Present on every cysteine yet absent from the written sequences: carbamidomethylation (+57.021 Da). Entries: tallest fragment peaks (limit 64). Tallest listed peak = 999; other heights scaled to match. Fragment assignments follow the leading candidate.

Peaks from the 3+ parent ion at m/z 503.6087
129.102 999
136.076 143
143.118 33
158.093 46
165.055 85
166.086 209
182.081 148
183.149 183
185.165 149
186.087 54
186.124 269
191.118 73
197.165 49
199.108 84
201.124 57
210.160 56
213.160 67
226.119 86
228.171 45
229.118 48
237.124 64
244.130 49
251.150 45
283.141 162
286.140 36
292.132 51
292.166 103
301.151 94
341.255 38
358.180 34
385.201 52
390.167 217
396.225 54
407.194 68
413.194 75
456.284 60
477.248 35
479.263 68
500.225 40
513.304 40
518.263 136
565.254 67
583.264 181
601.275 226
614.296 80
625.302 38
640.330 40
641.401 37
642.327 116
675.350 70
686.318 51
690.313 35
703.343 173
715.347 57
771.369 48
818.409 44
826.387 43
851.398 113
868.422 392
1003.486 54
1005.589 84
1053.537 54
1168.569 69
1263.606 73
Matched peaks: 166.09 [y1], 237.12 [y2], 479.26 [y4], 642.33 [y5], 771.37 [y6], 868.42 [y7], 1053.54 [y9], 1168.57 [y10], 228.17 [b2], 341.26 [b3], 456.28 [b4], 513.30 [b5], 641.40 [b6], 625.30 [y5-17], 851.40 [y7-17], 518.26 [y9-18^2], 210.16 [b2-18], 286.14 [IDG internal], 301.15 [DGK internal], 390.17 [PEY internal], 477.25 [YKNA internal], 703.34 [PEYKNA internal], 136.08 [Y immonium]
Sequence: KVIDGKPEYKNAF
Posterior probability: 0.99
Lower-ranked matches: none
PTMs: none
Chemical formula: C70H109N17O20
Mass error: +0.5 ppm
Cleavages seen: 10 of 12
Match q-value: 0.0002
Protein's organism: Caenorhabditis elegans

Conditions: In terms of species, the sample is from Caenorhabditis elegans. The sample: strain: syp-4::ha(ie29); gfp::cosa-1(meIs8); genotype: HA-tagged SYP-4, GFP-tagged COSA-1; material: meiotic nuclei from germline; time: young adult (48 hours after L1); medium: peptone-enriched nematode growth medium with E. coli OP50; treatment: bait: anti-HA antibody (SYP-4::HA); extract: anti-HA immunoprecipitation, in-gel digestion. Peptides were generated by digestion with chymotrypsin.